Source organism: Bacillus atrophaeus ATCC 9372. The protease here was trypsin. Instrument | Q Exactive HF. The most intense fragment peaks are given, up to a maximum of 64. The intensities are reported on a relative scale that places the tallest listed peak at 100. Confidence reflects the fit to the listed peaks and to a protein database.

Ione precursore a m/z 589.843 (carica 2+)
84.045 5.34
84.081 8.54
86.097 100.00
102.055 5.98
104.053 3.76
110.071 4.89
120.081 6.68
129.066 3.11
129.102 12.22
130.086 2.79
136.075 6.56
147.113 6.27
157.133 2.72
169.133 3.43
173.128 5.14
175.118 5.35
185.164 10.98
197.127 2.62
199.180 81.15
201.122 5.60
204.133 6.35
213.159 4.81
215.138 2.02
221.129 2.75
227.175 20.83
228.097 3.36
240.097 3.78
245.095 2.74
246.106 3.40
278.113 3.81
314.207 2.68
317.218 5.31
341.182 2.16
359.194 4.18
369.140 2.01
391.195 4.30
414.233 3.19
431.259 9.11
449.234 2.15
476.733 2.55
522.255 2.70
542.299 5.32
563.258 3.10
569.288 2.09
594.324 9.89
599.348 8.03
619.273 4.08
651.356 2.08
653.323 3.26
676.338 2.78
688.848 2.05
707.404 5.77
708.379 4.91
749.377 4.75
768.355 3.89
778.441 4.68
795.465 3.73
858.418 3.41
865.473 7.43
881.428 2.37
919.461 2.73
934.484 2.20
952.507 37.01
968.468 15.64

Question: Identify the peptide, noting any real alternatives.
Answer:
* LISSALYNIGK (firm)

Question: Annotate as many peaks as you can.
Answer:
84.081	K-NH3 immonium
86.097	L/I immonium
129.102	y1-H2O
130.086	y1-NH3
136.075	Y immonium
147.113	y1
173.128	IS-CO internal
199.180	a2
201.122	IS internal
204.133	y2
227.175	b2
228.097	SSA-H2O internal
246.106	SSA internal
278.113	YN internal
314.207	b3
317.218	y3
359.194	ISSA internal
391.195	LYN internal
414.233	y4-NH3
431.259	y4
594.324	y5
707.404	y6
778.441	y7
865.473	y8
952.507	y9
Probable second peptide in the scan: LVSLDEYVSR, charge 2, m/z 590.81; its peaks: y1 175.118, b2 213.159, y5 653.323, y6 768.355, y7 881.428, y8 968.468